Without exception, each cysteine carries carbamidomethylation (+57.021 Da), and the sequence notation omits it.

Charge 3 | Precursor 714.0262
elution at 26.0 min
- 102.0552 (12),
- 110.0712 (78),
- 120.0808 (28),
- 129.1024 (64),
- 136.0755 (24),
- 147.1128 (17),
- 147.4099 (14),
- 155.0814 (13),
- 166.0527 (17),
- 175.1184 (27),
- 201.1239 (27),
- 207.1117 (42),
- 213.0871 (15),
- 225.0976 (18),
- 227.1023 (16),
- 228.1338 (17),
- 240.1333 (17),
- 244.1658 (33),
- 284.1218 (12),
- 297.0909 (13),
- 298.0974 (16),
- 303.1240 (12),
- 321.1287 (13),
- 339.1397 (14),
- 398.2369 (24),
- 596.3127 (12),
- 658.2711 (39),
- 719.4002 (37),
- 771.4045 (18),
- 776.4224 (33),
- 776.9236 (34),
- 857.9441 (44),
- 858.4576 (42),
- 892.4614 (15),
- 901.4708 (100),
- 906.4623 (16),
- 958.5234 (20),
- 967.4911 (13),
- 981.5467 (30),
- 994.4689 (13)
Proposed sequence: NSHSYNGSVGRPLGSGPGALGR
Confidence: good
Elemental formula: C89H142N32O30; Calculated monoisotopic mass: 2139.0570 Da; Precursor neutral mass: 2139.057 Da; Order not shown by the fragments: N1-H3, G7-R11, P12-L13, G14-G21
Matched peaks: 110.0712 immonium H | 136.0755 immonium Y | 155.0814 int GP | 175.1184 y1 | 225.0976 int SH | 321.1287 b3-18 | 339.1397 b3 | 719.4002 y16(2+) | 771.4045 y9 | 776.4224 y17(2+) | 776.9236 y17(2+)+i | 857.9441 y18(2+) | 892.4614 y19-18(2+) | 901.4708 y19(2+) | 981.5467 y11

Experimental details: Experimental condition: run type: standard. Fragmentation was done with HCD. Origin: chemical peptide synthesis.